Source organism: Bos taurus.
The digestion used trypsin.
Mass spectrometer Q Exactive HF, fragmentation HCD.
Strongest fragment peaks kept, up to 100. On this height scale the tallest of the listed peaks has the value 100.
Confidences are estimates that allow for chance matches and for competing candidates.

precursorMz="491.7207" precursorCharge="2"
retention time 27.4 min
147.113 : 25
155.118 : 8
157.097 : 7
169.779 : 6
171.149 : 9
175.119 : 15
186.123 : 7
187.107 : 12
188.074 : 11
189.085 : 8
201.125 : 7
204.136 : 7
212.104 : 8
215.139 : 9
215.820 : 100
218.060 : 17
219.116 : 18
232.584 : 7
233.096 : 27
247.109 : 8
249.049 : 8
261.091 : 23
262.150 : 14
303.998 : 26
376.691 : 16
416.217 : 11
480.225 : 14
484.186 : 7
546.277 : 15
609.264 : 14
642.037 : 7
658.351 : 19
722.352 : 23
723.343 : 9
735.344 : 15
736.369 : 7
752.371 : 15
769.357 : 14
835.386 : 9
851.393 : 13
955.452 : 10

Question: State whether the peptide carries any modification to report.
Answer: Yes, list oxidation on M6.

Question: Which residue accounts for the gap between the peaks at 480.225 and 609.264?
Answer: The difference is 129.039, which corresponds to glutamate (E), residue mass 129.043.

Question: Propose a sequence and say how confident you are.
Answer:
1) MELEAM(ox)SR (prob. 99%)

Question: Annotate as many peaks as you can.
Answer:
- a2, 233.096
- b2, 261.091
- y6, 722.352
- y6-CH4SO, 658.351
- y1, 175.119
- y2, 262.150
- y4, 480.225
- y5, 609.264
- y7, 851.393

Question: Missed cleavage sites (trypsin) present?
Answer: None.

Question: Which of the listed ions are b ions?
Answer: b2.

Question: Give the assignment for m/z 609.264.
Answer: Ion: y5. m/z: 609.264. Corresponds to the last 5 residues (EAMSR), charge 1+.